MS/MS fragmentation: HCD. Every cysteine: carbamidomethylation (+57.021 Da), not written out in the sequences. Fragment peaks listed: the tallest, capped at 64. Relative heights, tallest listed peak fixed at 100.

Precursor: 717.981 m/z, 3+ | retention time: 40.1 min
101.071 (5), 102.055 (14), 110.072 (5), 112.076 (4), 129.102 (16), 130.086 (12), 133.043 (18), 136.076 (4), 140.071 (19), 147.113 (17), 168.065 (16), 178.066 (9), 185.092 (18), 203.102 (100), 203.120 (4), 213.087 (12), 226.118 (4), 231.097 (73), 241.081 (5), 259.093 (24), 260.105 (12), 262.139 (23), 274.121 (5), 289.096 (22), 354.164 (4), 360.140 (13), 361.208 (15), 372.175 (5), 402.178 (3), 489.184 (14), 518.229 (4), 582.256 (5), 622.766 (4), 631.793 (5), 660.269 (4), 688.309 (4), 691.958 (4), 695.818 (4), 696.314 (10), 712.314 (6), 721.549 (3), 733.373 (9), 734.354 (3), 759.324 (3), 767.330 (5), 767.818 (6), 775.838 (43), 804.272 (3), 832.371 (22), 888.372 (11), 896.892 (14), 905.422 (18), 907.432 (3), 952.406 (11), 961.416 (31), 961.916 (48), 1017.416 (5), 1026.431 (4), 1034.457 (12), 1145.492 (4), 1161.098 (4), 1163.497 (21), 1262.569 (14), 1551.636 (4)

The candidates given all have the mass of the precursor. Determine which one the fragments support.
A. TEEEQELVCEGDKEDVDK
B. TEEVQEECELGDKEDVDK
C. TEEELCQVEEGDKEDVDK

C, sequence TEEELCQVEEGDKEDVDK.

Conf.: confident, 99%
Ion assignments: 147.113 y1, 262.139 y2, 361.208 y3, 733.373 y6, 905.422 y8, 1034.457 y9, 1163.497 y10, 582.256 y10^2+, 1262.569 y11, 631.793 y11^2+, 695.818 y12^2+, 775.838 y13^2+, 832.371 y14^2+, 896.892 y15^2+, 961.416 y16^2+, 231.097 b2, 360.140 b3, 489.184 b4, 129.102 y1-18, 130.086 y1-17, 1145.492 y10-18, 767.330 y13-17^2+, 888.372 y15-17^2+, 952.406 y16-18^2+, 1017.416 y17-17^2+, 213.087 b2-18, 203.102 a2, 712.314 parent-17^3+, 241.081 internal EE-18, 259.093 internal EE, 274.121 internal LC, 289.096 internal CQ, 354.164 internal EEL-18, 372.175 internal EEL, 402.178 internal LCQ, 101.071 imm. Q, 102.055 imm. E, 133.043 imm. C(cam), 961.916 y16^2+ isotope